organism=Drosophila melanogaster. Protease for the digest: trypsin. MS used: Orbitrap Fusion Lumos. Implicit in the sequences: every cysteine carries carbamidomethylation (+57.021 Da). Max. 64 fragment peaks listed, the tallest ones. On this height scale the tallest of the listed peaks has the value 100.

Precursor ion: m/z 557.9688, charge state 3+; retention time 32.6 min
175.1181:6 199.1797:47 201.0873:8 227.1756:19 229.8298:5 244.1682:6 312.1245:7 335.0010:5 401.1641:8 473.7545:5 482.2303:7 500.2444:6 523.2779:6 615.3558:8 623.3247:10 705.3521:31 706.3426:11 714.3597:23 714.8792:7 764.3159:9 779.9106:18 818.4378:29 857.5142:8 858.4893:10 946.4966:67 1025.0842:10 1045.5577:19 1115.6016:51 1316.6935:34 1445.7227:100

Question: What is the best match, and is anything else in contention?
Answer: IIEAEAVQITEDGKR - very strong, 99%

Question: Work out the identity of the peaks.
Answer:
y1 +R: 175.1181
y6: 705.3521
y7 +I: 818.4378
y8 +Q: 946.4966
y8++: 473.7545
y9 +V: 1045.5577
y9++: 523.2779
y11++ +EA: 623.3247
y12 +A: 1316.6935
y13 +E: 1445.7227
y14++ +I: 779.9106
b2 +II: 227.1756
y13-H2O++: 714.3597
a2: 199.1797
internal EA: 201.0873
internal EAEA: 401.1641

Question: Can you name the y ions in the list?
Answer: y1, y6, y7, y8, y9, y11, y12, y13 and y14.

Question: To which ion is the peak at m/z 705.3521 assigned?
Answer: Peak m/z 705.3521 -> y6: the last 6 residues (TEDGKR), charge 1+.

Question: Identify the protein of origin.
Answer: Activator 1 subunit 5 (RfC3, Q9VKW3), residues 180 to 194.